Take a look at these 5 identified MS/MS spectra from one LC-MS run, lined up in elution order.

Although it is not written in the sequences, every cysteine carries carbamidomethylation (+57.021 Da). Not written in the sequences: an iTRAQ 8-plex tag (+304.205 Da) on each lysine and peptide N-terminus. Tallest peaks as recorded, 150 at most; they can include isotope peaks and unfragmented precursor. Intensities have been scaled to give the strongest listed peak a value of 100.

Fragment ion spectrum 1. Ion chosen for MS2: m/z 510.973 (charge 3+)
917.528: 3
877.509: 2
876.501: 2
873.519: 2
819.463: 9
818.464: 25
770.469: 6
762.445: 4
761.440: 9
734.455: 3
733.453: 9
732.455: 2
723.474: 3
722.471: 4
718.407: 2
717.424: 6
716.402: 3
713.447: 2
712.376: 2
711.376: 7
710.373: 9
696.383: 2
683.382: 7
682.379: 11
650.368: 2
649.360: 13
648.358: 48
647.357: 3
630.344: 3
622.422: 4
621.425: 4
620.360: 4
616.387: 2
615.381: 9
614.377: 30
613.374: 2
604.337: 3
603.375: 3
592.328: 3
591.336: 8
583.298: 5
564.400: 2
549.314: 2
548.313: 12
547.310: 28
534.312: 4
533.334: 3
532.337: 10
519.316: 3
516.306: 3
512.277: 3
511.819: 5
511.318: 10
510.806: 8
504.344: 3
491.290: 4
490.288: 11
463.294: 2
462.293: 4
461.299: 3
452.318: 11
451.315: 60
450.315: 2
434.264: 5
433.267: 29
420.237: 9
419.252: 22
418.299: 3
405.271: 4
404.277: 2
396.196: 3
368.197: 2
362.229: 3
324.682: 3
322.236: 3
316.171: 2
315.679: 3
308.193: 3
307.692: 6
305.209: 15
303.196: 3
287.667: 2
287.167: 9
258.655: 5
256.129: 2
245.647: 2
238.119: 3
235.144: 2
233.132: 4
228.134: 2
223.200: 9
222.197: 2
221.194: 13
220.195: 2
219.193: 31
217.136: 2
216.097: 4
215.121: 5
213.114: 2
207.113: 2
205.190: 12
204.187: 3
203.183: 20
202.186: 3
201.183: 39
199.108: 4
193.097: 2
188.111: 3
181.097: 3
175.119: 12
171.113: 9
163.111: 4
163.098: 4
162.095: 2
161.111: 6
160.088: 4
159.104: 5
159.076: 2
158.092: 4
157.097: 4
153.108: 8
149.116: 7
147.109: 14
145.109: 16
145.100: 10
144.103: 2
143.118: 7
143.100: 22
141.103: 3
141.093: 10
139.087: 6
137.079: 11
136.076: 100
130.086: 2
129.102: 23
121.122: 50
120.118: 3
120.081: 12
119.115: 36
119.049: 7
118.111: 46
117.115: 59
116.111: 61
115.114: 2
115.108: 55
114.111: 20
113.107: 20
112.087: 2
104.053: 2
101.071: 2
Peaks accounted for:
| m/z | ion |
|---|---|
| 113.11 | tag reporter |
| 114.11 | tag reporter |
| 115.11 | tag reporter |
| 115.11 | tag reporter |
| 116.11 | tag reporter |
| 117.12 | tag reporter |
| 118.11 | tag reporter |
| 119.12 | tag reporter |
| 120.12 | tag reporter |
| 121.12 | tag reporter |
| 136.08 | Imm-Y |
| 137.08 | Imm-Y isotope |
| 256.13 | int PTG |
| 305.21 | tag ion |
| 362.23 | b1 |
| 419.25 | b2 |
| 451.32 | y1 |
| 452.32 | y1 isotope |
| 462.29 | a3 |
| 463.29 | a3 isotope |
| 490.29 | b3 |
| 491.29 | b3 isotope |
| 519.32 | a4 |
| 547.31 | b4 |
| 548.31 | b4 isotope |
| 549.31 | b4 2nd isotope |
| 564.40 | y2 |
| 621.43 | y3 |
| 622.42 | y3 isotope |
| 682.38 | a5 |
| 683.38 | a5 isotope |
| 710.37 | b5 |
| 711.38 | b5 isotope |
| 712.38 | b5 2nd isotope |
| 722.47 | y4 |
| 723.47 | y4 isotope |
Best candidate: GGAGYPTGLK selected as M+2 - near certain
PTMs: only the fixed ones | Chemical formula: C55[13C]14H113N17[15N]2O19 | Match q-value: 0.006 | Source protein: Bidirectional hydrogenase diaphorase subunit (hoxF, B0JFG9) | Order not shown by the fragments: none

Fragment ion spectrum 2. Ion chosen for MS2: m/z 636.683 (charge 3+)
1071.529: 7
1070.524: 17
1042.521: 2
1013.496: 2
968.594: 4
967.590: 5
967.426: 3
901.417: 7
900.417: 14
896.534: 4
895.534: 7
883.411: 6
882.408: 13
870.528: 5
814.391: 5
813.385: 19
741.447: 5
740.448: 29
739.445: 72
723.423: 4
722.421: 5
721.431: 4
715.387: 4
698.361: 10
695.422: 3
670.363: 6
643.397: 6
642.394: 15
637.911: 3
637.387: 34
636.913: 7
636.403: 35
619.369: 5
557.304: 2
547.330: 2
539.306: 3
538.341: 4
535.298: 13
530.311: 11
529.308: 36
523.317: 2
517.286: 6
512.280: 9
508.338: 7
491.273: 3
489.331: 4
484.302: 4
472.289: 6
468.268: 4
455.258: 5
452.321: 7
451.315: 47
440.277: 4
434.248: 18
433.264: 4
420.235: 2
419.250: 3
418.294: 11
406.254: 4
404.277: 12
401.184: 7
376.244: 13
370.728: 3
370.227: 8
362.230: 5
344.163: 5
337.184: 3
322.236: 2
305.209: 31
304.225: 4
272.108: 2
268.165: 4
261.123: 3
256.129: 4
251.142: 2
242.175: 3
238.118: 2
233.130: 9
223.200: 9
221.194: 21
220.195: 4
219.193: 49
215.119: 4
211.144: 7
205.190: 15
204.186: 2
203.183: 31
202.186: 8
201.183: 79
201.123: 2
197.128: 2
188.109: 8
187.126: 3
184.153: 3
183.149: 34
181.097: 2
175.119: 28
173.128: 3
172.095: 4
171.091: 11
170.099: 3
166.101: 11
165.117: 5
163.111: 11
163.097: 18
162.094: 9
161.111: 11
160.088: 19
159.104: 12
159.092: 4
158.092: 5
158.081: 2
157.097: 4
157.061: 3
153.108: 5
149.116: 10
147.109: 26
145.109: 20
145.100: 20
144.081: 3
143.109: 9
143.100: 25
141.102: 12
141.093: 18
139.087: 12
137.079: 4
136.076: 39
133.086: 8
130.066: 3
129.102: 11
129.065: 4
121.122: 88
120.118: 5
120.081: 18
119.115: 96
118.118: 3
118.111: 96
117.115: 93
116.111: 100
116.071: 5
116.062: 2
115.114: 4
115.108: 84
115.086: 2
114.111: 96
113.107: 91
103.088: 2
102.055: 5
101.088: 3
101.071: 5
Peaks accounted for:
| m/z | ion |
|---|---|
| 102.06 | Imm-E |
| 113.11 | tag reporter |
| 114.11 | tag reporter |
| 115.11 | tag reporter |
| 115.11 | tag reporter |
| 116.11 | tag reporter |
| 117.12 | tag reporter |
| 118.11 | tag reporter |
| 118.12 | tag reporter |
| 119.12 | tag reporter |
| 120.12 | tag reporter |
| 121.12 | tag reporter |
| 136.08 | Imm-Y |
| 137.08 | Imm-Y isotope |
| 158.09 | y1-NH3 |
| 175.12 | y1 |
| 238.12 | int GPT-H2O |
| 256.13 | int GPT |
| 268.17 | int PIG |
| 370.23 | y7²⁺ |
| 370.73 | y7²⁺ isotope |
| 406.25 | a1 |
| 434.25 | b1 |
| 455.26 | y4-NH3 |
| 472.29 | y4 |
| 512.28 | y5-NH3 |
| 517.29 | b2-H2O |
| 529.31 | y5 |
| 530.31 | y5 isotope |
| 535.30 | b2 |
| 642.39 | y6 |
| 643.40 | y6 isotope |
| 670.36 | a3 |
| 698.36 | b3 |
| 721.43 | y7-H2O |
| 722.42 | y7-NH3 |
| 723.42 | y7-NH3 isotope |
| 739.45 | y7 |
| 740.45 | y7 isotope |
| 741.45 | y7 2nd isotope |
| 813.39 | b4 |
| 814.39 | b4 isotope |
| 882.41 | b5-H2O |
| 883.41 | b5-H2O isotope |
| 895.53 | y9 |
| 896.53 | y9 isotope |
| 900.42 | b5 |
| 901.42 | b5 isotope |
| 1013.50 | b6 |
| 1070.52 | b7 |
| 1071.53 | b7 isotope |
Best candidate: ETYN[+0.9840]SLGVPIGPTVR - near certain
PTMs: deamidation on N4 | Chemical formula: C78[13C]7H138N21[15N]O27 | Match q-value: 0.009 | Source protein: Phycobilisome core component (apcF, B0JFY1) | Order not shown by the fragments: P12-V14

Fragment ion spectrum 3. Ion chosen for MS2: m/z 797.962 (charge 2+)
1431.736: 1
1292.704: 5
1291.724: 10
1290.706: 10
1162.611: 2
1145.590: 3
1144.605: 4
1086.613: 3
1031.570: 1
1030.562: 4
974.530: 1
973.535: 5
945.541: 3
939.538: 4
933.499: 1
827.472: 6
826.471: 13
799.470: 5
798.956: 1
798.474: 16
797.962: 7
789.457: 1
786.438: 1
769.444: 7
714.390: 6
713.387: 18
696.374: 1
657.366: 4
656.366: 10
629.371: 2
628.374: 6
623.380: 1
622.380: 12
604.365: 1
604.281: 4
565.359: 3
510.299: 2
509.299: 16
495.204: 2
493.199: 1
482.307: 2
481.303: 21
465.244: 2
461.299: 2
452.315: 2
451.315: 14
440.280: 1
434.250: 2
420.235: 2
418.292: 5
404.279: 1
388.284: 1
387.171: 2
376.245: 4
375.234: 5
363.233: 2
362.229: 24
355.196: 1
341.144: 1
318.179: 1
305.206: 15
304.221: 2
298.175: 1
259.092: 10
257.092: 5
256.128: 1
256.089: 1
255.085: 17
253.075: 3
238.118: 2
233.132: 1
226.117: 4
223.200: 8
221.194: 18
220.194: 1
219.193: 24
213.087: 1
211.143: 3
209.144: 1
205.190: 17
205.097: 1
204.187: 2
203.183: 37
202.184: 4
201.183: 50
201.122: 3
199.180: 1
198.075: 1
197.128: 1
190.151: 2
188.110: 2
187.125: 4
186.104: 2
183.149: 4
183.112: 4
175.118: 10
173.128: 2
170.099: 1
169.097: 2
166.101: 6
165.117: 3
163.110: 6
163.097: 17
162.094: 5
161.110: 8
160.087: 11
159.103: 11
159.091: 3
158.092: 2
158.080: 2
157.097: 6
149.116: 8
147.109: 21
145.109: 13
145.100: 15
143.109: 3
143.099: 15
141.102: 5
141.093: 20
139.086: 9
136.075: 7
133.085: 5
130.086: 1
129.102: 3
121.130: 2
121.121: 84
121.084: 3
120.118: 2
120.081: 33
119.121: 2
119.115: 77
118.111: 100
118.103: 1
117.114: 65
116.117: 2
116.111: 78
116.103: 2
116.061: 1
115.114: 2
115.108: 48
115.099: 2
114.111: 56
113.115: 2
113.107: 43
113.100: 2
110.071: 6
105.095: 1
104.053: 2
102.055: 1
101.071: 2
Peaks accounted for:
| m/z | ion |
|---|---|
| 113.11 | tag reporter |
| 113.12 | tag reporter |
| 114.11 | tag reporter |
| 115.11 | tag reporter |
| 115.11 | tag reporter |
| 116.10 | tag reporter |
| 116.11 | tag reporter |
| 116.12 | tag reporter |
| 117.11 | tag reporter |
| 118.10 | tag reporter |
| 118.11 | tag reporter |
| 119.12 | tag reporter |
| 119.12 | tag reporter |
| 120.12 | tag reporter |
| 121.12 | tag reporter |
| 318.18 | int FGL |
| 362.23 | b1 |
| 363.23 | b1 isotope |
| 451.32 | y1 |
| 452.32 | y1 isotope |
| 465.24 | int FFGL |
| 481.30 | a2 |
| 482.31 | a2 isotope |
| 509.30 | b2 |
| 510.30 | b2 isotope |
| 565.36 | y2 |
| 604.37 | y3-H2O |
| 622.38 | y3 |
| 623.38 | y3 isotope |
| 628.37 | a3 |
| 656.37 | b3 |
| 657.37 | b3 isotope |
| 713.39 | b4 |
| 714.39 | b4 isotope |
| 769.44 | y4 |
| 789.46 | parent-NH3²⁺ |
| 797.96 | parent²⁺ |
| 798.47 | a5 |
| 799.47 | a5 isotope |
| 826.47 | b5 |
| 827.47 | b5 isotope |
| 939.54 | y6 |
| 945.54 | a6 |
| 973.54 | b6 |
| 974.53 | b6 isotope |
| 1030.56 | b7 |
| 1031.57 | b7 isotope |
| 1086.61 | y7 |
| 1144.61 | b8 |
Best candidate: GFFGLFGNK - near certain
PTMs: only the fixed ones | Chemical formula: C63[13C]14H115N17[15N]2O17 | Source protein: Uncharacterized protein (MAE_37770, B0JPM5) | Termini: one end was not made by the enzyme | Order not shown by the fragments: none

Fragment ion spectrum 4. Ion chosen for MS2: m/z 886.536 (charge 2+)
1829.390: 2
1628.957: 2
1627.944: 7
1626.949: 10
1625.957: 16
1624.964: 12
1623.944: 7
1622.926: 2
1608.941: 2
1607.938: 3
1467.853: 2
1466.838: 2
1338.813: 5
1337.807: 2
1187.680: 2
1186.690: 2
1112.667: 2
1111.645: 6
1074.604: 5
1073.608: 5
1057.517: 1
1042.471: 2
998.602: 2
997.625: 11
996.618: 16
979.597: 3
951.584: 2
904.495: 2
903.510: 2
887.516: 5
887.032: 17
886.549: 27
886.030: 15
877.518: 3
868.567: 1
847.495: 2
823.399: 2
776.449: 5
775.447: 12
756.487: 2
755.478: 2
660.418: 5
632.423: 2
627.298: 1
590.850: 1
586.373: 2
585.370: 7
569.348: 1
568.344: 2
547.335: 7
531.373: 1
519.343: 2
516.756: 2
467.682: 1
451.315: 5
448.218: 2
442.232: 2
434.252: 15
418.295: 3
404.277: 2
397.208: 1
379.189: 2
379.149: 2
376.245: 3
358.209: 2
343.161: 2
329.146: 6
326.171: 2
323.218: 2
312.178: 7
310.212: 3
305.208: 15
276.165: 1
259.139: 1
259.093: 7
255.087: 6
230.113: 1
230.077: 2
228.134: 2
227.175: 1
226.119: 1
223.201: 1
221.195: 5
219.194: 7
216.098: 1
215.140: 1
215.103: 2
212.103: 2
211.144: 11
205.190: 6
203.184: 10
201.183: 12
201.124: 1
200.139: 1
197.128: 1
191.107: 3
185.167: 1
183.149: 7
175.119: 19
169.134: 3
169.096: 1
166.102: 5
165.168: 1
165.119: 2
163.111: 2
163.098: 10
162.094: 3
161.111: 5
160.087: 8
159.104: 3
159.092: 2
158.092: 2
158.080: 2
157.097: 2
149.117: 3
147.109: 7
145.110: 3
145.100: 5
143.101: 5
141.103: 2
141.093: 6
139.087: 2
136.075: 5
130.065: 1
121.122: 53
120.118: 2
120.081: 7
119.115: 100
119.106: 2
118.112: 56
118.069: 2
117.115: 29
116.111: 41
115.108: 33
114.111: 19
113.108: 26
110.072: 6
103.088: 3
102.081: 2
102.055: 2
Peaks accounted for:
| m/z | ion |
|---|---|
| 102.06 | Imm-E |
| 113.11 | tag reporter |
| 114.11 | tag reporter |
| 115.11 | tag reporter |
| 116.11 | tag reporter |
| 117.12 | tag reporter |
| 118.11 | tag reporter |
| 119.11 | tag reporter |
| 119.12 | tag reporter |
| 120.12 | tag reporter |
| 121.12 | tag reporter |
| 158.09 | y1-NH3 |
| 175.12 | y1 |
| 259.14 | y2-NH3 |
| 276.17 | y2 |
| 310.21 | int PLV |
| 358.21 | y3-NH3 |
| 434.25 | b1 |
| 519.34 | a2 |
| 547.34 | b2 |
| 568.34 | y5-NH3 |
| 569.35 | y5-NH3 isotope |
| 585.37 | y5 |
| 586.37 | y5 isotope |
| 632.42 | a3 |
| 660.42 | b3 |
| 755.48 | y7 |
| 756.49 | y7 isotope |
| 775.45 | b4 |
| 776.45 | b4 isotope |
| 868.57 | y8 |
| 877.52 | parent-NH3²⁺ |
| 886.03 | parent²⁺ |
| 903.51 | b5 |
| 979.60 | y9-NH3 |
| 996.62 | y9 |
| 997.63 | y9 isotope |
| 1073.61 | b7 |
| 1074.60 | b7 isotope |
| 1111.65 | y10 |
| 1186.69 | b8 |
| 1337.81 | y12 |
| 1338.81 | y12 isotope |
Best candidate: ELIDQLGIPLVTR selected as M+1 - near certain
PTMs: only the fixed ones | Chemical formula: C73[13C]7H139N20[15N]O23 | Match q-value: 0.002 | Source protein: Polyribonucleotide nucleotidyltransferase (pnp, B0JYC3) | Order not shown by the fragments: P9-V11

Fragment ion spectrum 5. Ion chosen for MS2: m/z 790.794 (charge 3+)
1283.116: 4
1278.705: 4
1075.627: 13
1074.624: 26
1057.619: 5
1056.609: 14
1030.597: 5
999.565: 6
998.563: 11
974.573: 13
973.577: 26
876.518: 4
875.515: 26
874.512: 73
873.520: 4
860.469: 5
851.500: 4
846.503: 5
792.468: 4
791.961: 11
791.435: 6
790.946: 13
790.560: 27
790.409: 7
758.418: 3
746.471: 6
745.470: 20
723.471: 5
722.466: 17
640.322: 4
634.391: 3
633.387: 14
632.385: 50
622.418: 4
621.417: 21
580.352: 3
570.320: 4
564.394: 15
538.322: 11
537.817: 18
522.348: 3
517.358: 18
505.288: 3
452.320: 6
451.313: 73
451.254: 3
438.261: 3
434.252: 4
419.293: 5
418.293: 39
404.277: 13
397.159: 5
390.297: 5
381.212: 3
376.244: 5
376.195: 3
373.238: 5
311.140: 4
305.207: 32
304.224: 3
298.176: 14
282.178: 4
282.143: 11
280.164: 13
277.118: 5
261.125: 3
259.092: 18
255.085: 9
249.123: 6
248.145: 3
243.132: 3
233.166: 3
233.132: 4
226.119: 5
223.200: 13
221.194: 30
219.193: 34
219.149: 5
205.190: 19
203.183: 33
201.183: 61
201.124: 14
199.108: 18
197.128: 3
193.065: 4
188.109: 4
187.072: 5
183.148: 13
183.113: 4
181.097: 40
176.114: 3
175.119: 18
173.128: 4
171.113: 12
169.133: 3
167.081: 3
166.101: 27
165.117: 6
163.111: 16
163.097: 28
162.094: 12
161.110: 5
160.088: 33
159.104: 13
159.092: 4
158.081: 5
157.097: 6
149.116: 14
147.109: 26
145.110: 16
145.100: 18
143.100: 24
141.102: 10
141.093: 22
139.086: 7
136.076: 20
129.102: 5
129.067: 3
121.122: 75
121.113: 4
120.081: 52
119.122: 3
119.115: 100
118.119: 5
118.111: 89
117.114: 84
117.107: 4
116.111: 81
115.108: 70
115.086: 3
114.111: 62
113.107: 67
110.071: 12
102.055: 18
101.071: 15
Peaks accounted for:
| m/z | ion |
|---|---|
| 102.06 | Imm-E |
| 113.11 | tag reporter |
| 114.11 | tag reporter |
| 115.11 | tag reporter |
| 116.11 | tag reporter |
| 117.11 | tag reporter |
| 117.11 | tag reporter |
| 118.11 | tag reporter |
| 118.12 | tag reporter |
| 119.12 | tag reporter |
| 119.12 | tag reporter |
| 121.11 | tag reporter |
| 121.12 | tag reporter |
| 305.21 | tag ion |
| 390.30 | a1 |
| 418.29 | b1 |
| 419.29 | b1 isotope |
| 451.31 | y1 |
| 452.32 | y1 isotope |
| 517.36 | b2 |
| 564.39 | y2 |
| 621.42 | y3 |
| 622.42 | y3 isotope |
| 632.39 | b3 |
| 633.39 | b3 isotope |
| 634.39 | b3 2nd isotope |
| 722.47 | y4 |
| 723.47 | y4 isotope |
| 745.47 | b4 |
| 746.47 | b4 isotope |
| 851.50 | y5 |
| 874.51 | b5 |
| 875.52 | b5 isotope |
| 876.52 | b5 2nd isotope |
| 973.58 | b6 |
| 974.57 | b6 isotope |
| 998.56 | y6 |
| 999.57 | y6 isotope |
| 1056.61 | b7-H2O |
| 1057.62 | b7-H2O isotope |
| 1074.62 | b7 |
| 1075.63 | b7 isotope |
| 1278.71 | y9-NH3 |
Best candidate: LVDLEVTPTVFETGIK selected as M+1 - near certain
PTMs: only the fixed ones | Chemical formula: C95[13C]14H181N23[15N]2O32 | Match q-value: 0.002 | Source protein: ATP synthase subunit beta (atpD, B0JFM7) | Order not shown by the fragments: P8-V10

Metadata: Derived from Microcystis aeruginosa. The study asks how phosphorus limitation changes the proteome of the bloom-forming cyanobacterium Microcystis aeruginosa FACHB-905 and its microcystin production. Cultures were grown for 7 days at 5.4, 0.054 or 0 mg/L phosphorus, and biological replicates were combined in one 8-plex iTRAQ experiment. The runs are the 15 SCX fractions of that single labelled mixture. The sample: strain: FACHB-905; material: cells; medium: BG-11 with varied phosphorus; time: 7 days; mixed conditions: phosphorus 5.4 mg/L (2 replicates), 0.054 mg/L (3 replicates), 0 mg/L (3 replicates); fraction: SCX fraction 7. enzyme=trypsin. Mass spectrometer Q Exactive HF, fragmentation HCD.